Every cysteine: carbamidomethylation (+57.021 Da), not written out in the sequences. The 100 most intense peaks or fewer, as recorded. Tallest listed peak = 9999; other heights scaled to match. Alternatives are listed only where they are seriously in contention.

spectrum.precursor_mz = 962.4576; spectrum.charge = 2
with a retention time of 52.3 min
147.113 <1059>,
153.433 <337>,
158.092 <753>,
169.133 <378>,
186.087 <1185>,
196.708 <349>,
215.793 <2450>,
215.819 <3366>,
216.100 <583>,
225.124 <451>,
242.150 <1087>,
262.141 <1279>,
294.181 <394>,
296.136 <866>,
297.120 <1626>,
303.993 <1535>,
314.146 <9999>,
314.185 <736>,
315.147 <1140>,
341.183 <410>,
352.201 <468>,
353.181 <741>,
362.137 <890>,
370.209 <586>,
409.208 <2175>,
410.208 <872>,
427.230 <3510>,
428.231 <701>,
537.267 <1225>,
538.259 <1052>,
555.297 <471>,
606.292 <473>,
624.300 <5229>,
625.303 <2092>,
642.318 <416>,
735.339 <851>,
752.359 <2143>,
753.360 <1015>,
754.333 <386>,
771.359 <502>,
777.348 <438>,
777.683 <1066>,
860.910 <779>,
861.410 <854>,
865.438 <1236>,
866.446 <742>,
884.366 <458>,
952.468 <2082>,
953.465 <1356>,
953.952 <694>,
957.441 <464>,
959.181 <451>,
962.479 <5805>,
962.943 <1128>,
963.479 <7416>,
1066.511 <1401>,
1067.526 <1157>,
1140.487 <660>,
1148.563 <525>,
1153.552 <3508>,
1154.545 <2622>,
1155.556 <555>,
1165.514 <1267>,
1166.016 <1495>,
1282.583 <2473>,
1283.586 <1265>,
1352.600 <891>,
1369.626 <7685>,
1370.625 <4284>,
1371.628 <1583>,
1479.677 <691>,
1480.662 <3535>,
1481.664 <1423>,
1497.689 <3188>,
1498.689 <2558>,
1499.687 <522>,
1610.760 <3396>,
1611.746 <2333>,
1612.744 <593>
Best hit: NAQLQSESNSLQSQFDK
Confidence in the match: 99%
Error: +1.9 ppm
Cleavages seen: 15 of 16
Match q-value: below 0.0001
Stretches of unproven order: N1-A2
Ions assigned: {"314.146": "b3", "1369.626": "y12", "624.300": "y5", "1370.625": "y12 M+1", "1480.662": "y13-NH3", "427.230": "b4", "1153.552": "y10", "1610.760": "y14", "1497.689": "y13", "1154.545": "y10 M+1", "1498.689": "y13 M+1", "1282.583": "y11", "409.208": "y3", "752.359": "y6", "625.303": "y5 M+1", "952.468": "y8", "297.120": "b3-NH3", "1371.628": "y12 M+2", "1481.664": "y13-NH3 M+1", "1066.511": "y9", "953.465": "y8 M+1", "262.141": "y2", "1283.586": "y11 M+1", "865.438": "y7", "537.267": "y4", "186.087": "b2", "315.147": "b3 M+1", "242.150": "internal QL", "147.113": "y1", "538.259": "b5-NH3", "753.360": "y6 M+1", "1352.600": "y12-NH3", "410.208": "y3 M+1", "296.136": "b3-H2O", "861.410": "y15-H2O(2+) M+1", "735.339": "y6-NH3", "860.910": "y15-H2O(2+)", "158.092": "a2", "866.446": "y7 M+1", "428.231": "b4 M+1", "953.952": "p-NH3(2+)", "1479.677": "y13-H2O", "370.209": "internal QLQ", "216.100": "internal QS", "1155.556": "y10 M+2", "1499.687": "y13 M+2", "771.359": "b7", "606.292": "y5-H2O", "555.297": "b5", "642.318": "b6", "754.333": "b7-NH3"}

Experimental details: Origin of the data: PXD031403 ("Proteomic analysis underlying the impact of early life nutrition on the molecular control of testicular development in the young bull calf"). The origin of the sample is Bos taurus. The sample: material: testes parenchyma. The proteins underwent trypsin digestion. MS instrument: Q Exactive | fragmentation: HCD.